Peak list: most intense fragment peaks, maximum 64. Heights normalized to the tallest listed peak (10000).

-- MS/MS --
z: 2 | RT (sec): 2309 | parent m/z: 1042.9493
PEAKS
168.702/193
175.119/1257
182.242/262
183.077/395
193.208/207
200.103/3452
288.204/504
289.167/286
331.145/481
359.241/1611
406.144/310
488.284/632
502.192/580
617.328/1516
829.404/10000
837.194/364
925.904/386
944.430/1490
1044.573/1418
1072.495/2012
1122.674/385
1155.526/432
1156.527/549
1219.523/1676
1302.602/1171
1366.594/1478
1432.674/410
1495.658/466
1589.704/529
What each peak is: 175.119 y1; 183.077 b2-NH3; 200.103 b2; 288.204 y2; 331.145 b3; 359.241 y3; 488.284 y4; 617.328 y5; 829.404 y7; 944.430 y8; 1072.495 y9; 1155.526 y10-CH4SO; 1156.527 y10-CH4SO M+1; 1219.523 y10; 1302.602 y11-CH4SO; 1366.594 y11; 1495.658 y12; 1589.704 y14-CH4SO
Top hit: AQMTGTEFM(ox)QDPDEEALR
ID confidence: 99%
Backbone bonds with an ion: 13 of 17
Measured neutral mass: 2083.884 Da
Residues the ladder does not order: A1-Q2, T4-T6, P12-D13

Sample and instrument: The analysed material came from Homo sapiens. Fragmentation | HCD.